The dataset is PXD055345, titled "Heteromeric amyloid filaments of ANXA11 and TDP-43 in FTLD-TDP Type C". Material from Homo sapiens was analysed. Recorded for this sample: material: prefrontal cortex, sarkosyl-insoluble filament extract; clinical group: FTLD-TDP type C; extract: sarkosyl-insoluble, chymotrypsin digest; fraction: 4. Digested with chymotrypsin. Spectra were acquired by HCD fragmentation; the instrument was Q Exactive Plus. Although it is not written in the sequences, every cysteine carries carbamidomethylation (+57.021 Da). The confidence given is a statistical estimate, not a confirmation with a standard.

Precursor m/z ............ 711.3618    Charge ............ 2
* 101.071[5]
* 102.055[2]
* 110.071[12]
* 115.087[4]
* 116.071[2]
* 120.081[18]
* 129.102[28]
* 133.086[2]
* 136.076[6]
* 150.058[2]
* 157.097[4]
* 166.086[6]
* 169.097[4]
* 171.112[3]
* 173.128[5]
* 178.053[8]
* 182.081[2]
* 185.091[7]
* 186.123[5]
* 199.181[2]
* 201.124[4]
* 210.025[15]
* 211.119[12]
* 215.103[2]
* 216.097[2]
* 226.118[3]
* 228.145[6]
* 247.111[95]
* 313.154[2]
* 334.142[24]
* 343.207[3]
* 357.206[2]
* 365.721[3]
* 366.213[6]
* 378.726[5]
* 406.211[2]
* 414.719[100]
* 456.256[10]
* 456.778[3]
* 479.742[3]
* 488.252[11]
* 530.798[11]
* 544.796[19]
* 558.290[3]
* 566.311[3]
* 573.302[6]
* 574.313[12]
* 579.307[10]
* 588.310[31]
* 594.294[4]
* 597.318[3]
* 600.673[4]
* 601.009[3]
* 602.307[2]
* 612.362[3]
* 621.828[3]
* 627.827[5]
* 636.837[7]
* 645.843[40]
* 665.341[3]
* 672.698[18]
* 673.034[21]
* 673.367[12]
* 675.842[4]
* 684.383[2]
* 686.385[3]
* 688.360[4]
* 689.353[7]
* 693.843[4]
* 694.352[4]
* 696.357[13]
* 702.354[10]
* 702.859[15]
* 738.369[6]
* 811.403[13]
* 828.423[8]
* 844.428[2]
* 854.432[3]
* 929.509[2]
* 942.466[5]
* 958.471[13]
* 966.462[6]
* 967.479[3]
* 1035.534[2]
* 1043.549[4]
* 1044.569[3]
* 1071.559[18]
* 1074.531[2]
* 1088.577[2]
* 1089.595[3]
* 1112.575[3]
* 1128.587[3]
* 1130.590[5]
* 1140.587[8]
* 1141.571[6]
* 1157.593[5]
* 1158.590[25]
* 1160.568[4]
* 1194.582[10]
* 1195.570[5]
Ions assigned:
mz,ion
150.058,y1
247.111,y2
334.142,y3
594.294,y5
966.462,y8
1194.582,y10
675.842,y11²⁺
228.145,b2
456.256,b4
612.362,b5
357.206,b6²⁺
828.423,b7
414.719,b7²⁺
488.252,b8²⁺
1088.577,b9
544.796,b9²⁺
588.310,b10²⁺
636.837,b11²⁺
211.119,b2-NH3
811.403,b7-NH3
958.471,b8-NH3
479.742,b8-NH3²⁺
1071.559,b9-NH3
1157.593,b10-H2O
1158.590,b10-NH3
579.307,b10-H2O²⁺
627.827,b11-H2O²⁺
702.354,prec-H2O²⁺
157.097,int(SP-CO)
173.128,int(LS-CO)
185.091,int(SP)
201.124,int(LS)
102.055,immonium E
120.081,immonium F
702.859,prec-H2O²⁺ isotope
Sequence: ARVERTDFLSPM
Posterior probability: 0.99
Modifications: none
Elemental formula: C61H100N18O19S
Mass error: -3.0 ppm
Bonds covered: 10 of 11
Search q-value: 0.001
Protein match: Cytosolic acyl coenzyme A thioester hydrolase (ACOT7, O00154)
Residues: 105-116
Organism: Homo sapiens
Neutral mass: 1420.709 Da
Termini: one end was not made by the enzyme
Residues the ladder does not order: V3-E4